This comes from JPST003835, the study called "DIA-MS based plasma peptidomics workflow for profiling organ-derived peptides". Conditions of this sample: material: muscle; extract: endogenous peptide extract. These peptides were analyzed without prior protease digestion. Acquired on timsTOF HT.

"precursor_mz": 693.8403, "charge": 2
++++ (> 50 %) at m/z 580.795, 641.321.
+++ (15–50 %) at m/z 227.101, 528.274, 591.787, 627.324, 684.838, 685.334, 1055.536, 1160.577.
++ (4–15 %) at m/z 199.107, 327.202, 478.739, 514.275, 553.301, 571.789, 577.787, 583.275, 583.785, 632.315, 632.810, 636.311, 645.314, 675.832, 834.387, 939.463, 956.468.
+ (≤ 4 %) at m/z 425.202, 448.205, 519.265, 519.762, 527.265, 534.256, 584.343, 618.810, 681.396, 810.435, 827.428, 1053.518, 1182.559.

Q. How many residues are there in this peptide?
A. 12 residues long.

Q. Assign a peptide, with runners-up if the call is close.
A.
1. PEPTKKEENEVS 0.99

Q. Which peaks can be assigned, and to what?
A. 199.107 a2 | 227.101 b2 | 327.202 PTK internal | 425.202 b4 | 448.205 y4 | 527.265 b9(2+) | 553.301 b5 | 571.789 y10-H2O(2+) | 580.795 y10(2+) | 583.275 b10-NH3(2+) | 584.343 PTKKE internal | 591.787 b10(2+) | 632.315 b11-H2O(2+) | 632.810 b11-NH3(2+) | 636.311 y11-H2O(2+) | 641.321 b11(2+) | 645.314 y11(2+) | 681.396 b6 | 684.838 precursor-H2O(2+) | 685.334 precursor-NH3(2+) | 810.435 b7 | 834.387 y7 | 939.463 b8 | 1053.518 b9 | 1160.577 y10 | 1182.559 b10

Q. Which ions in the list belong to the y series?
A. y4, y7, y10 and y11.

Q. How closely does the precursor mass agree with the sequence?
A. A theoretical m/z of 693.8410 puts the error at -1.0 ppm.

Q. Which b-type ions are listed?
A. b2, b4, b5, b6, b7, b8, b9, b10 and b11.